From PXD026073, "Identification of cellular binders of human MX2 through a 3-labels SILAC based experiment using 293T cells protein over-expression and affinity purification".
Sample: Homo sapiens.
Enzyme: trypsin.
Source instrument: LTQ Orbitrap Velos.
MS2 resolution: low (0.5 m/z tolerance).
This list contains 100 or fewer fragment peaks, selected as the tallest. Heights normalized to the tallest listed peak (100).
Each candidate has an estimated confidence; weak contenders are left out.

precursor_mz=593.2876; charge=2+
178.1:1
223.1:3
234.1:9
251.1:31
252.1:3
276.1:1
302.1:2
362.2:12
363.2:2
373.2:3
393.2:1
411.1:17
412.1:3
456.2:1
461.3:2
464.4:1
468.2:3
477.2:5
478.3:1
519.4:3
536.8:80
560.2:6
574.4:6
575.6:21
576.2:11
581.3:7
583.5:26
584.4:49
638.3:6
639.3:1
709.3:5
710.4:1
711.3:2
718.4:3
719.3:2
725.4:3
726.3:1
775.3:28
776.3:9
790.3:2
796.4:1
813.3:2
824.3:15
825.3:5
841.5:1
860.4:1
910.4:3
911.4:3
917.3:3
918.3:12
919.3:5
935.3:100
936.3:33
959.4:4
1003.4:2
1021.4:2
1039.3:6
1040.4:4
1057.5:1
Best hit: IHC(+57.02)GLQDSQK
Chance of being right: 99%
Elemental formula: C48H80N16O17S | Intensity explained: 78% | Backbone bonds with an ion: 9 of 9 | Protein match: DNA polymerase epsilon catalytic subunit A (POLE, Q07864) | Neutral mass: 1184.561 Da | Residues the ladder does not order: none
Peak identities:
y8	935.3
y9(2+)	536.8
precursor-H2O(2+)	584.4
y8 M+1	936.3
b2	251.1
y7	775.3
b3	411.1
b7	824.3
y8-NH3	918.3
y3	362.2
y7 M+1	776.3
b2-NH3	234.1
b5	581.3
b9	1039.3
b6	709.3
b7 M+1	825.3
y4	477.2
y8-NH3 M+1	919.3
b9 M+1	1040.4
y8-H2O	917.3
y6	718.4
b3 M+1	412.1
a2	223.1
b8	911.4
y3 M+1	363.2
b6 M+1	710.4
y4 M+1	478.3